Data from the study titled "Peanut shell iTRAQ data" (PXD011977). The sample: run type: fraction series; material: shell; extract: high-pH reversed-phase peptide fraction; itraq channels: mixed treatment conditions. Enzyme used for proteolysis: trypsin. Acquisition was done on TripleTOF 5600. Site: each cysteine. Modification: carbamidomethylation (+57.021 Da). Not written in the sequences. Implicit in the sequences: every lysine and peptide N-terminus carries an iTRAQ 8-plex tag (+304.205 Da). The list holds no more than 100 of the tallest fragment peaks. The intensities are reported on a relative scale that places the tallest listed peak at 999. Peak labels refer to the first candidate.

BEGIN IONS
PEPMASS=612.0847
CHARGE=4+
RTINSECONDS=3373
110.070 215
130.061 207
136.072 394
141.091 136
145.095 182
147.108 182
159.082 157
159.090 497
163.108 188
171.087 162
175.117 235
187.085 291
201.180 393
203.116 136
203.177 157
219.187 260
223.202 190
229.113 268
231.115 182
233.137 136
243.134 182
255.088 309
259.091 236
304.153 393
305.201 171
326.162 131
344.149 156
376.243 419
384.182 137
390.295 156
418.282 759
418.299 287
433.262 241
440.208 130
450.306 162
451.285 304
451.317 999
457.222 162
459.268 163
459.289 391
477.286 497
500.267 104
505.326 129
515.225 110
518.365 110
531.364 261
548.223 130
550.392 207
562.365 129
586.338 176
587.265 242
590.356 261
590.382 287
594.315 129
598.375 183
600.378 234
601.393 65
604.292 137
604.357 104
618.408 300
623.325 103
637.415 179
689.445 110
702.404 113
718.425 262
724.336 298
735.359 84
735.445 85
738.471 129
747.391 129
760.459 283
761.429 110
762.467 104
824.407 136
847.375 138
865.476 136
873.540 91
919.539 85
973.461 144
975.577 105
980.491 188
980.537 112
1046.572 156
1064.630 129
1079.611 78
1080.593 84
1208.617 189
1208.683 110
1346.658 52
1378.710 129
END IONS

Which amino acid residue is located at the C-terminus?
Lysine, i.e. K.

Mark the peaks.
451.32 = y1, 550.39 = y2, 637.42 = y3, 738.47 = y4, 376.24 = b1, 477.29 = b2, 590.38 = b3, 718.43 = b4, 865.48 = b5, 980.54 = b6, 1079.61 = b7, 1208.62 = b8, 919.54 = y13-18(2+), 459.29 = b2-18, 562.37 = a3, 344.15 = internal DVE, 457.22 = internal DVEL, 159.09 = imm. W

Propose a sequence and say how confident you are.
ATLQFDVELLSWTSVK (99%)